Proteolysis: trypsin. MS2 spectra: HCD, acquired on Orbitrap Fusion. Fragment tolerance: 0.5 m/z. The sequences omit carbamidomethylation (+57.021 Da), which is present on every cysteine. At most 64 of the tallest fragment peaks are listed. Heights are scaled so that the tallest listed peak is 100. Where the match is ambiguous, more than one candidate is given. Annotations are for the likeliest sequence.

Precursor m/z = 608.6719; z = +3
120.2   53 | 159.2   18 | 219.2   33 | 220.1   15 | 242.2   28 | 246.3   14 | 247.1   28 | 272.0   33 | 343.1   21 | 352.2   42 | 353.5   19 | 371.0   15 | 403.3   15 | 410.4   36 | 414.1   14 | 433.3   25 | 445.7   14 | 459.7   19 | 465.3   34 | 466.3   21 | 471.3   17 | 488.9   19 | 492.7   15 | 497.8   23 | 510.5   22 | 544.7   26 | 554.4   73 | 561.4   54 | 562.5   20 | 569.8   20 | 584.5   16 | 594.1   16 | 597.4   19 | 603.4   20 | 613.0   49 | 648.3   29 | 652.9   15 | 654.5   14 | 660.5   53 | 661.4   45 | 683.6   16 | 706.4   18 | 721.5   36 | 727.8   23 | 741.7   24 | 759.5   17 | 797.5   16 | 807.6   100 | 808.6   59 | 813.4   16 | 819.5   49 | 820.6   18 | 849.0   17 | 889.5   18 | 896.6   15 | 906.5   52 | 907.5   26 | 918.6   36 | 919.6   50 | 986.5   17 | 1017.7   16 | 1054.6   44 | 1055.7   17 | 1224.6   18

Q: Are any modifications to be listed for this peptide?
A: No modifications to list.

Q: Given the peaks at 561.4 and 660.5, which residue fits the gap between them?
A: Peak-to-peak difference 99.1; matches valine (V), residue mass 99.1.

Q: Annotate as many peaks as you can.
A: 433.3: y3, 561.4: y4, 660.5: y5, 807.6: y6, 906.5: y7, 352.2: b3, 465.3: b4, 819.5: b8, 410.4: b8++, 918.6: b9, 459.7: b9++, 1017.7: b10, 889.5: y7-NH3, 120.2: imm F, 808.6: y6 M+1, 820.6: b8 M+1, 907.5: y7 M+1

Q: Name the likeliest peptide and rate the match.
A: {"ITHIPTGVVVFVQEER": "99%"}